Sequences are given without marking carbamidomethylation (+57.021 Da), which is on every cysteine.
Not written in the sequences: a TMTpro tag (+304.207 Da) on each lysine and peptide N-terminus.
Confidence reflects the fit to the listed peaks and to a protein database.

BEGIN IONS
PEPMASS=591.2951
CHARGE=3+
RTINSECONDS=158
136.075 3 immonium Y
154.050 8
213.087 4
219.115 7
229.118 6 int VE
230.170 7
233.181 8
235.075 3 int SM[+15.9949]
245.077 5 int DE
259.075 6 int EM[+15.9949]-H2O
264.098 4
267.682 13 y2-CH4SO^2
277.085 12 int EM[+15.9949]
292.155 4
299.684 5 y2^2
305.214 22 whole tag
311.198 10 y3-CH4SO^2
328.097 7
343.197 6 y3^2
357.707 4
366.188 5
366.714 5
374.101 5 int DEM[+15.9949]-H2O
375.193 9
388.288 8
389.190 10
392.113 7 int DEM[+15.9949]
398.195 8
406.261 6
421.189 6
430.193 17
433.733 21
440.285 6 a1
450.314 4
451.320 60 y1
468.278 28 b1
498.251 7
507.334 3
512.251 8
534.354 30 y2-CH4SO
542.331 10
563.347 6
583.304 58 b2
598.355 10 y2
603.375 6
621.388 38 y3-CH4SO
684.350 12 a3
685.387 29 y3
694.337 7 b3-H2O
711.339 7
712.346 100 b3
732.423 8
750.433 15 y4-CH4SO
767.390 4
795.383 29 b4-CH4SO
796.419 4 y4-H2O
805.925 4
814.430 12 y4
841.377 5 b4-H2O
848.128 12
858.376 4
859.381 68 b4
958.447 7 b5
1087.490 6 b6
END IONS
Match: YDEM[+15.9949]VESM[+15.9949]K [firm, 99%]
Calculated mass: 1770.8665 Da | Matched intensity: 73% | Bonds covered: 8 of 8 | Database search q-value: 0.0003 | Source protein: 14-3-3 protein epsilon (YWHAE, P62258) | Residues: 20-28 | Residues whose order the peaks leave open: none

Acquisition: Derived from Homo sapiens. Conditions of this sample: run type: fraction series; material: spinal cord tissue; extract: high-pH reversed-phase peptide fraction; fraction: 62. The proteins underwent trypsin digestion. Peptides were fragmented with HCD and the spectra were recorded on Orbitrap Astral.